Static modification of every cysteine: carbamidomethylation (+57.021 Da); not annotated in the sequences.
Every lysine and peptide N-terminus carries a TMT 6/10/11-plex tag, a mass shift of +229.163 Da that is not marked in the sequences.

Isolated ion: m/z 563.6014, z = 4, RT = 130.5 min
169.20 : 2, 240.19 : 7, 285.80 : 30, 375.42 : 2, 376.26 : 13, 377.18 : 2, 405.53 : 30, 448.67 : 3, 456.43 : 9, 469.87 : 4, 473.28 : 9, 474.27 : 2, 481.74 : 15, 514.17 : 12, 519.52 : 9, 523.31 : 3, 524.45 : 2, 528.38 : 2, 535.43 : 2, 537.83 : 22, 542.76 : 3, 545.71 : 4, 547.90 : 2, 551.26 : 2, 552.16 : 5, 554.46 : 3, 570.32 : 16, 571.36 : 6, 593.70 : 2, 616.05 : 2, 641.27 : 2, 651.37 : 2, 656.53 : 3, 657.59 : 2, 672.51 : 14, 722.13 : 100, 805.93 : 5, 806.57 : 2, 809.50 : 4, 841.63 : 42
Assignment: KPMSLASGLVPAAPPK
Confidence: probable
PTMs: only the fixed ones | Error: +1.0 ppm | Matched intensity: 70% | Backbone bonds with an ion: 7 of 15 | Precursor neutral mass: 2250.376 Da | Residues whose order the peaks leave open: K1-G8, P11-A12
Peak annotations:
169.20 : 2 <?>, 240.19 : 7 <?>, 285.80 : 30 <y3^2>, 375.42 : 2 <?>, 376.26 : 13 <y1>, 377.18 : 2 <y1+i>, 405.53 : 30 <y6^2>, 448.67 : 3 <?>, 456.43 : 9 <?>, 469.87 : 4 <?>, 473.28 : 9 <y2>, 474.27 : 2 <y2+i>, 481.74 : 15 <?>, 514.17 : 12 <?>, 519.52 : 9 <?>, 523.31 : 3 <?>, 524.45 : 2 <?>, 528.38 : 2 <?>, 535.43 : 2 <?>, 537.83 : 22 <?>, 542.76 : 3 <?>, 545.71 : 4 <?>, 547.90 : 2 <?>, 551.26 : 2 <?>, 552.16 : 5 <?>, 554.46 : 3 <?>, 570.32 : 16 <y3>, 571.36 : 6 <y3+i>, 593.70 : 2 <?>, 616.05 : 2 <b8^2>, 641.27 : 2 <y4>, 651.37 : 2 <?>, 656.53 : 3 <a2>, 657.59 : 2 <?>, 672.51 : 14 <b9^2>, 722.13 : 100 <b10^2>, 805.93 : 5 <b12^2>, 806.57 : 2 <?>, 809.50 : 4 <y6>, 841.63 : 42 <b13^2>

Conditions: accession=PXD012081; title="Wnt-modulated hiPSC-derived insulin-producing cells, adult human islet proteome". The sample originates from Homo sapiens. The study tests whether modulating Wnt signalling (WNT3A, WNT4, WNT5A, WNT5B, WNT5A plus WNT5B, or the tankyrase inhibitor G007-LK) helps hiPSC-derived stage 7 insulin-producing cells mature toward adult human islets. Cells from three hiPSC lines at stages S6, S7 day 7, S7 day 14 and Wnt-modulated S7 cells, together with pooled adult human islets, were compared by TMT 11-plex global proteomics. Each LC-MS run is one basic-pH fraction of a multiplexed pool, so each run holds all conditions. Cleavage enzyme: trypsin. Mass spectrometer Orbitrap Fusion, fragmentation CID. Fragment tolerance: 0.5 m/z.